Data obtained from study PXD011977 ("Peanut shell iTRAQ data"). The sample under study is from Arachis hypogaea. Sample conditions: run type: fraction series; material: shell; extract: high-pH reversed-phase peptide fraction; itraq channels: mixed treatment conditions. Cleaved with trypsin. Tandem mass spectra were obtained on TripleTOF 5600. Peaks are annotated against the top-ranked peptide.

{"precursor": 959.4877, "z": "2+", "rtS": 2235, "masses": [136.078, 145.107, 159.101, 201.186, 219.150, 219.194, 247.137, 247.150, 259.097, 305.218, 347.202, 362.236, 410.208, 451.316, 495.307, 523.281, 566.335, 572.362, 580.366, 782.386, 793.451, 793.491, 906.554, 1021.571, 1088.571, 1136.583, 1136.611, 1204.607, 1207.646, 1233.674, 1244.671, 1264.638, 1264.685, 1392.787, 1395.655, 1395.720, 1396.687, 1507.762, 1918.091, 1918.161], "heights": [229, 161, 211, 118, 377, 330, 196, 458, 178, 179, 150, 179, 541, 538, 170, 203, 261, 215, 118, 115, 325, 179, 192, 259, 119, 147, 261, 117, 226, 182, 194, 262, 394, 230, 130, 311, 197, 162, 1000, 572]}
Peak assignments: {"y1 +K(itraq8)": 451.316, "y2 +D": 566.335, "y5 +INL": 906.554, "y6 +D": 1021.571, "y7 +D": 1136.611, "y8 +A": 1207.646, "y9 +G": 1264.685, "y10 +M": 1395.720, "b3 +FVY": 410.208, "b7": 782.386, "a2": 219.150, "imm(Y)": 136.078}
Sequence: FVYLMGADDINLDK(itraq8), confident, 99%
Monoisotopic mass: 1916.9861 Da
Mass error: -13.1 ppm
Explained intensity: 36%